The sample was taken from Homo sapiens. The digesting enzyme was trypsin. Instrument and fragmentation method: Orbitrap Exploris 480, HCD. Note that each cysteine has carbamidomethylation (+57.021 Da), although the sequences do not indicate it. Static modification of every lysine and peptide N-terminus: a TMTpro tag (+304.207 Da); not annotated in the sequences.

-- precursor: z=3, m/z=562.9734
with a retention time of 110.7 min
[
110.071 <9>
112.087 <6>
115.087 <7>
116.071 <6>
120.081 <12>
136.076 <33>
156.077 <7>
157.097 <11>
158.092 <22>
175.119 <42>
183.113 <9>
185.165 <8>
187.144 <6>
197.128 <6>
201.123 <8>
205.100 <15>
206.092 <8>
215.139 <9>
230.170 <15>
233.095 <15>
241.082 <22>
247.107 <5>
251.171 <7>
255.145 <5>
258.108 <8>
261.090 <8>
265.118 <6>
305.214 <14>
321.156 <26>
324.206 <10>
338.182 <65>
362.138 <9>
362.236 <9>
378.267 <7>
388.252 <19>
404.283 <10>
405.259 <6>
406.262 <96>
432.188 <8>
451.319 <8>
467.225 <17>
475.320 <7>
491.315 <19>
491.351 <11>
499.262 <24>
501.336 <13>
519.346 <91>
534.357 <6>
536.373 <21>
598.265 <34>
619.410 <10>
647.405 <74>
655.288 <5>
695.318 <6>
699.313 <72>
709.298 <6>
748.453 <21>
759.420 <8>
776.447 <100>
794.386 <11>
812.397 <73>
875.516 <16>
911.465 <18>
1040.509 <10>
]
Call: TLQEVLTMEYR
Match confidence: 99%
Calculated mass: 1685.8983 Da; Mass error: +0.0 ppm; Share of listed intensity explained: 76%; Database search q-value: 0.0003; Source protein: 3-hydroxyisobutyryl-CoA hydrolase, mitochondrial (HIBCH, Q6NVY1); Organism: Homo sapiens; Observed mass: 1685.898 Da; Residues whose order the peaks leave open: none
Peak annotations: 112.087 = immonium R-NH3, 136.076 = immonium Y, 158.092 = y1-NH3, 175.119 = y1, 187.144 = internal-LT-CO, 197.128 = internal-LT-H2O, 205.100 = internal-TM-CO, 215.139 = internal-LT, 233.095 = internal-TM, 258.108 = internal-QE, 261.090 = internal-ME, 305.214 = whole tag, 321.156 = y2-NH3, 338.182 = y2, 362.138 = internal-TME, 378.267 = a1, 406.262 = b1, 467.225 = y3, 491.351 = a2, 501.336 = b2-H2O, 519.346 = b2, 598.265 = y4, 619.410 = a3, 647.405 = b3, 699.313 = y5, 748.453 = a4, 759.420 = b4-NH3, 776.447 = b4, 794.386 = y6-H2O, 812.397 = y6, 875.516 = b5, 911.465 = y7, 1040.509 = y8